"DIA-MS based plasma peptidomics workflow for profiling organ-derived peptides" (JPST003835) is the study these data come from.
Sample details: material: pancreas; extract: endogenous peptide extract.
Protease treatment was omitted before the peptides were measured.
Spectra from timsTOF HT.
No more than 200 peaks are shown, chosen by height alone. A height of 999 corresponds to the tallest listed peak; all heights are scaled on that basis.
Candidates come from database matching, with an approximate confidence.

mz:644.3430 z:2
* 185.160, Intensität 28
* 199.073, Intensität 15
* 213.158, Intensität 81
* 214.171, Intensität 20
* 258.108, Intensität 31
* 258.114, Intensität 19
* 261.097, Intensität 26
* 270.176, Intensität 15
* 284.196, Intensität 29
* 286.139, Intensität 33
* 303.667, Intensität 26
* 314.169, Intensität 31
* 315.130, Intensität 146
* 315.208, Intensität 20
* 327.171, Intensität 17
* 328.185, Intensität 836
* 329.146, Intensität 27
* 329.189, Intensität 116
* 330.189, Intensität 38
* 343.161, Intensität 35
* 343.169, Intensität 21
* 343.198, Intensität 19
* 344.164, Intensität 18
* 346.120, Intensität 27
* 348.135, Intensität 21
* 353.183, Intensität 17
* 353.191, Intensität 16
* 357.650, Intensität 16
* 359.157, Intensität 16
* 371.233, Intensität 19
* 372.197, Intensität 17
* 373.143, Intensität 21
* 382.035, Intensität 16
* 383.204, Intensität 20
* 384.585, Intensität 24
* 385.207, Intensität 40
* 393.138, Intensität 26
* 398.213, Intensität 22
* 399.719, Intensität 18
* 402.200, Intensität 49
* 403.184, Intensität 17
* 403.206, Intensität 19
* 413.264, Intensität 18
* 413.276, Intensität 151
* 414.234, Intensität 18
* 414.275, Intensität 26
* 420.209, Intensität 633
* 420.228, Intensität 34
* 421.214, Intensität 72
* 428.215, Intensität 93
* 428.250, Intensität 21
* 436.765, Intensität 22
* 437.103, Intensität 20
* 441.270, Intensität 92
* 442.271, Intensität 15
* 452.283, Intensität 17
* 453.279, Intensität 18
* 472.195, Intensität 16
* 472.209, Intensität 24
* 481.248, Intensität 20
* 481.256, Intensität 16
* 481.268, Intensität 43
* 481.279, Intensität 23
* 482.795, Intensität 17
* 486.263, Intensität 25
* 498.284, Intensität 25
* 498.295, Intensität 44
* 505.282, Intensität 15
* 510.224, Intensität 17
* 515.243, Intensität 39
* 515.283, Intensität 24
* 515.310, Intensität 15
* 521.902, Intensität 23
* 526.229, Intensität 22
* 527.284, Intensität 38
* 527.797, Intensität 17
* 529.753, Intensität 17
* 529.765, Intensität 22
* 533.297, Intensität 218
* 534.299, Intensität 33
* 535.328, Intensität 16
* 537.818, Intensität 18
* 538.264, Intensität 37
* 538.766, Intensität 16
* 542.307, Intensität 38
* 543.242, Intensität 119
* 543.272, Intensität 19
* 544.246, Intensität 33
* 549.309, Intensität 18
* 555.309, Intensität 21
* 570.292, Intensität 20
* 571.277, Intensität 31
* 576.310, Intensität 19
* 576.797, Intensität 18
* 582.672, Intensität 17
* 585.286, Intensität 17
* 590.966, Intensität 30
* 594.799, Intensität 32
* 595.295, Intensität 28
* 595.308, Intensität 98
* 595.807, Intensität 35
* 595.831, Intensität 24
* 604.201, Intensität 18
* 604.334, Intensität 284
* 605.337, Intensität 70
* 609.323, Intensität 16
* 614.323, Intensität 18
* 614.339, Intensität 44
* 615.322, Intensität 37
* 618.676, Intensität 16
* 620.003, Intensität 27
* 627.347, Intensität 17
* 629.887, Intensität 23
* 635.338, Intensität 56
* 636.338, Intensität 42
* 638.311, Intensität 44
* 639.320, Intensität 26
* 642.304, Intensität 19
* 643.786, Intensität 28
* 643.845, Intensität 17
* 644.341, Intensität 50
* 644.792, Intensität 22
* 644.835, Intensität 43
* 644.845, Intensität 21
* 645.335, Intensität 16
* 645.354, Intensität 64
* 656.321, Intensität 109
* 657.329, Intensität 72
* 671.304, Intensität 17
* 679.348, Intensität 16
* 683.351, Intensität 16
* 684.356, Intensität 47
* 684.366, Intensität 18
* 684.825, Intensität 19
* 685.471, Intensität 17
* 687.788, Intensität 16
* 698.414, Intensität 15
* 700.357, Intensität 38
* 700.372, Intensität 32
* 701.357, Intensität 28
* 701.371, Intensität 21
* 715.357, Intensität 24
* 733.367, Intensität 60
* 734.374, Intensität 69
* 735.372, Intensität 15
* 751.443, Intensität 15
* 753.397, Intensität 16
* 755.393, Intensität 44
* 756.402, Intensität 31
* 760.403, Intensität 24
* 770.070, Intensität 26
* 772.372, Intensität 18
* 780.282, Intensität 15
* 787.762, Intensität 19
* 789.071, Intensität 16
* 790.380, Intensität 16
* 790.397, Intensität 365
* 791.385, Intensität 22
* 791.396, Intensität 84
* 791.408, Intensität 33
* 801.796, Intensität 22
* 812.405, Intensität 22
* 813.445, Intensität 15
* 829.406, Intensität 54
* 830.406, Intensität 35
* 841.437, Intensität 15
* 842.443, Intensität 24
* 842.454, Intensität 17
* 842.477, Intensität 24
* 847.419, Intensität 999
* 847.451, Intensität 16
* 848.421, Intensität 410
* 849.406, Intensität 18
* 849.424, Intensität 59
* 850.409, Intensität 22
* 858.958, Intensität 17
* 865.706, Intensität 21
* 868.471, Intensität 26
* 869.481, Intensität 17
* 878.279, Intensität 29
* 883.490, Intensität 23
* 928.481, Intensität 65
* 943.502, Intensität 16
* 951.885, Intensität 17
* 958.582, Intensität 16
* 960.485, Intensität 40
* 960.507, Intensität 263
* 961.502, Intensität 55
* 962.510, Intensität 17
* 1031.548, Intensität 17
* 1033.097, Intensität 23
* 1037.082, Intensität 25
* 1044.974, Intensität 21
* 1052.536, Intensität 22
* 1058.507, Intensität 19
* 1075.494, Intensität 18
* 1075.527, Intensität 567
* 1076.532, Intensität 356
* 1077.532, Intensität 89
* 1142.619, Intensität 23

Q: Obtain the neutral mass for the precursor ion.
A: 1286.671 Da, calculated as (m/z − 1.00728) × 2.

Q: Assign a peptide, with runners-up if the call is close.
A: VIDLGGEAIKGSE (99%)

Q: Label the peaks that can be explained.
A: 847.419 (y9+) | 328.185 (b3+) | 420.209 (y4+) | 1075.527 (y11+) | 848.421 (y9+ isotope) | 790.397 (y8+) | 1076.532 (y11+ isotope) | 604.334 (y6+) | 960.507 (y10+) | 533.297 (y5+) | 413.276 (a4+) | 315.130 (internal GGEA) | 329.189 (b3+ isotope) | 441.270 (b4+) | 1077.532 (y11+ 2nd isotope) | 791.396 (y8+ isotope) | 213.158 (b2+) | 421.214 (y4+ isotope) | 605.337 (y6+ isotope) | 733.367 (y7+) | 849.424 (y9+ 2nd isotope) | 635.338 (precursor-H2O++) | 961.502 (y10+ isotope) | 829.406 (y9-H2O+) | 644.341 (precursor++) | 402.200 (y4-H2O+) | 684.356 (b7+) | 498.295 (b5+) | 755.393 (b8+) | 330.189 (b3+ 2nd isotope) | 538.264 (y11++) | 343.161 (internal DLGG) | 830.406 (y9-H2O+ isotope) | 534.299 (y5+ isotope) | 286.139 (internal DLG) | 594.799 (y12++) | 258.108 (internal GEA) | 756.402 (b8+ isotope) | 314.169 (internal EAI) | 595.295 (y12++ isotope) | 868.471 (b9+) | 414.275 (a4+ isotope) | 515.283 (y5-H2O+) | 715.357 (y7-H2O+) | 555.309 (b6+) | 644.845 (precursor++ isotope) | 403.206 (y4-H2O+ isotope) | 1058.507 (y11-NH3+) | 344.164 (internal DLGG isotope) | 772.372 (y8-H2O+) | 869.481 (b9+ isotope) | 962.510 (y10+ 2nd isotope) | 403.184 (y4-NH3+) | 529.753 (y11-NH3++) | 538.766 (y11++ isotope) | 442.271 (b4+ isotope)

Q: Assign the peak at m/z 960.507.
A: You are looking at y10+ at m/z 960.507, which corresponds to the last 10 residues (LGGEAIKGSE), charge 1+.

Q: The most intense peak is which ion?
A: m/z 847.419 is due to y9+, that is, the last 9 residues (GGEAIKGSE), charge 1+.